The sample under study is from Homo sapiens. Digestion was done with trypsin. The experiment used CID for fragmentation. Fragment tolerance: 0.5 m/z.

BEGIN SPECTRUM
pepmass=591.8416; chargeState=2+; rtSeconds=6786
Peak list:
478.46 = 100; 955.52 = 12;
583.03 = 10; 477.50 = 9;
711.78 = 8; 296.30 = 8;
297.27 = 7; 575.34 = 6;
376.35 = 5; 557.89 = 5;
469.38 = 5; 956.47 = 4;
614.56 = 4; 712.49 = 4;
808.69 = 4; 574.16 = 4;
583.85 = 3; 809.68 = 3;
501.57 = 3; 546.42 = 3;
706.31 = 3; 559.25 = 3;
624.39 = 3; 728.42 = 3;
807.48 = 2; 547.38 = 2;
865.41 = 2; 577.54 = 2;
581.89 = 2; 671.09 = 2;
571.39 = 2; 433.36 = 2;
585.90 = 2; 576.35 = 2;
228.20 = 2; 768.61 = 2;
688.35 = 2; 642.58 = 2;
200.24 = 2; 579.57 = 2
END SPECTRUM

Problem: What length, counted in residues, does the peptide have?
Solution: It has 8 residues.

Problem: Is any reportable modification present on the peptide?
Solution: Yes. The peptide carries the following: a TMT 6/10/11-plex tag on K8.

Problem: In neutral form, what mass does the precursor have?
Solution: Mass (neutral) 1181.669 Da, computed as (m/z − 1.00728) × 2.

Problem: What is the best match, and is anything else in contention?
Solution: NLPFSFTK[TMT6plex]
Match confidence: 0.98

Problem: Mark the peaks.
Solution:
  228.20 b2
  376.35 y1
  477.50 y2
  478.46 y6++
  559.25 b5
  583.03 p-H2O++
  624.39 y3
  688.35 b6-H2O
  706.31 b6
  711.78 y4
  807.48 b7
  955.52 y6
  956.47 y6 isotope

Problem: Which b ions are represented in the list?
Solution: b2, b5, b6 and b7.